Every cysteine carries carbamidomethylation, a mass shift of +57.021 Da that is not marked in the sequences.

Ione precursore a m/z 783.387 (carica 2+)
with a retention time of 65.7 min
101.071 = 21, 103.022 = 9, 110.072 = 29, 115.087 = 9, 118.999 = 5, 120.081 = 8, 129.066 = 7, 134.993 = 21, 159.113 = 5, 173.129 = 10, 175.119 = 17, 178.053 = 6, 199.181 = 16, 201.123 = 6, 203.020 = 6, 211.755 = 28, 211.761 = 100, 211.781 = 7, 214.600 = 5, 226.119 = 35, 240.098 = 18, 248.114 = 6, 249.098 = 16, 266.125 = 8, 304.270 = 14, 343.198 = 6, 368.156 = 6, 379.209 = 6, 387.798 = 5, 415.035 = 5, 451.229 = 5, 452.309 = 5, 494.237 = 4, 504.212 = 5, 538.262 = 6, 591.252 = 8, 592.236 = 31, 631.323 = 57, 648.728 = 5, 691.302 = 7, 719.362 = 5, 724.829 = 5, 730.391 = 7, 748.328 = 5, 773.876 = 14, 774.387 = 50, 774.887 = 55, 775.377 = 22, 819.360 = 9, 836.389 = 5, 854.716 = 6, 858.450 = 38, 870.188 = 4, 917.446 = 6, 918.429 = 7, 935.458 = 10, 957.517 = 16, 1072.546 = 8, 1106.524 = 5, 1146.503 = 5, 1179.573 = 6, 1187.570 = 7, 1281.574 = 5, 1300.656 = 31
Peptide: QHLDDVGAVPMVER
Certainty: highly likely, 90%
Mods: none
Theoretical neutral mass: 1564.7668 Da
Share of listed intensity explained: 53%
Protein match: KAT8 regulatory NSL complex subunit 1 (KANSL1, Q7Z3B3)
Location: 749-762
Species: Homo sapiens
Observed mass: 1564.759 Da
Residues whose order the peaks leave open: G7-A8, P10-E13
What each peak is:
101.071 = 21 "a1", 103.022 = 9 "?", 110.072 = 29 "Imm-H", 115.087 = 9 "?", 118.999 = 5 "?", 120.081 = 8 "?", 129.066 = 7 "int(GA)", 134.993 = 21 "?", 159.113 = 5 "?", 173.129 = 10 "?", 175.119 = 17 "y1", 178.053 = 6 "?", 199.181 = 16 "?", 201.123 = 6 "?", 203.020 = 6 "?", 211.755 = 28 "?", 211.761 = 100 "?", 211.781 = 7 "?", 214.600 = 5 "?", 226.119 = 35 "?", 240.098 = 18 "?", 248.114 = 6 "b2-H2O", 249.098 = 16 "b2-NH3", 266.125 = 8 "b2", 304.270 = 14 "?", 343.198 = 6 "?", 368.156 = 6 "?", 379.209 = 6 "b3", 387.798 = 5 "?", 415.035 = 5 "?", 451.229 = 5 "?", 452.309 = 5 "?", 494.237 = 4 "b4", 504.212 = 5 "?", 538.262 = 6 "?", 591.252 = 8 "b5-H2O", 592.236 = 31 "b5-NH3", 631.323 = 57 "y5", 648.728 = 5 "?", 691.302 = 7 "b6-NH3", 719.362 = 5 "y13++", 724.829 = 5 "?", 730.391 = 7 "y6", 748.328 = 5 "b7-NH3", 773.876 = 14 "?", 774.387 = 50 "parent-H2O++", 774.887 = 55 "parent-H2O++ M+1", 775.377 = 22 "?", 819.360 = 9 "b8-NH3", 836.389 = 5 "b8", 854.716 = 6 "?", 858.450 = 38 "y8", 870.188 = 4 "?", 917.446 = 6 "b9-H2O", 918.429 = 7 "b9-NH3", 935.458 = 10 "b9", 957.517 = 16 "y9", 1072.546 = 8 "y10", 1106.524 = 5 "?", 1146.503 = 5 "?", 1179.573 = 6 "?", 1187.570 = 7 "y11", 1281.574 = 5 "?", 1300.656 = 31 "y12"

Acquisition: Derived from Homo sapiens. The sample: strain: U2OS; material: cells; extract: SUMO-modified peptides enriched; method: Q Exactive HF, unfractionated; fraction: unfractionated. Proteins were cut into peptides with trypsin. Method used for fragmentation: HCD.